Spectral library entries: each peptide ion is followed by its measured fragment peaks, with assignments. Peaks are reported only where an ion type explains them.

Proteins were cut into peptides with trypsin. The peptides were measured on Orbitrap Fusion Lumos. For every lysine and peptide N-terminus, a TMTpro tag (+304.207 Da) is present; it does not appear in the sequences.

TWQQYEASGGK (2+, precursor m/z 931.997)
[305.214]=39.7 cleaved tag
[406.261]=100.0 b1
[451.320]=46.0 y1
[508.341]=49.3 y2
[564.345]=23.2 a2
[565.362]=81.6 y3
[592.339]=65.7 b2
[652.395]=82.6 y4
[720.400]=87.8 b3
[723.432]=87.6 y5
[820.465]=15.8 a4
[848.457]=94.5 b4
[852.472]=56.3 y6
[922.993]=30.6 precursor-H2O 2+
[923.486]=54.3 precursor-NH3 2+
[983.523]=23.3 a5
[1011.521]=46.3 b5
[1015.528]=61.9 y7
[1126.576]=26.3 y8-NH3
[1140.561]=67.4 b6
[1143.600]=56.3 y8
[1211.603]=47.9 b7
[1271.653]=27.1 y9
[1298.637]=33.1 b8
[1412.678]=21.3 b10
[1457.735]=26.9 y10
Estimated confidence: secure

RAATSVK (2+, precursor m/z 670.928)
[305.216]=3.8 cleaved tag
[451.320]=17.5 y1
[461.317]=12.4 b1
[504.353]=3.8 a2
[532.358]=3.1 b2
[586.366]=4.2 b3-NH3
[661.924]=15.2 precursor-H2O 2+
[662.416]=100.0 precursor-NH3 2+
[687.413]=4.0 b4-NH3
[738.472]=3.3 y4
[791.468]=4.9 b5
[862.540]=14.2 y6-H2O
[873.506]=4.7 b6-NH3
[880.544]=8.6 y6
[890.533]=15.9 b6
Estimated confidence: probable

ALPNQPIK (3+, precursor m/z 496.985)
[211.144]=1.7 int. LP
[212.103]=12.7 int. PN
[305.214]=8.8 cleaved tag
[331.233]=3.5 y3 2+
[340.162]=6.6 int. PNQ
[348.256]=5.8 a1
[376.251]=44.4 b1
[451.320]=45.4 y1
[461.339]=6.5 a2
[489.335]=100.0 b2
[564.403]=19.7 y2
[661.456]=33.8 y3
[672.438]=2.4 a4
[700.430]=16.4 b4
[772.489]=4.9 y4-NH3
Estimated confidence: secure

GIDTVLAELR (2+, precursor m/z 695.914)
[175.119]=29.2 y1
[271.176]=13.2 y2-NH3
[288.202]=81.5 y2
[305.214]=14.2 cleaved tag
[314.171]=6.0 int. LAE
[362.236]=12.8 b1
[475.319]=9.1 b2
[488.283]=9.3 y4
[590.347]=33.9 b3
[601.364]=9.8 y5
[673.386]=5.4 b4-H2O
[686.905]=7.9 precursor-H2O 2+
[691.392]=30.1 b4
[700.435]=8.0 y6
[772.454]=9.3 b5-H2O
[790.462]=50.9 b5
[801.481]=100.0 y7
[899.484]=4.3 y8-NH3
[903.546]=22.2 b6
[916.510]=17.0 y8
[974.581]=19.0 b7
[1103.625]=25.3 b8
Estimated confidence: secure

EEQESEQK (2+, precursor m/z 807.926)
[434.258]=80.4 b1
[451.322]=47.1 y1
[563.299]=50.5 b2
[579.378]=88.0 y2
[691.358]=63.7 b3
[708.425]=42.3 y3
[795.452]=62.8 y4
[820.394]=65.5 b4
[924.494]=56.4 y5
[1036.472]=100.0 b6
[1164.535]=36.3 b7
Estimated confidence: secure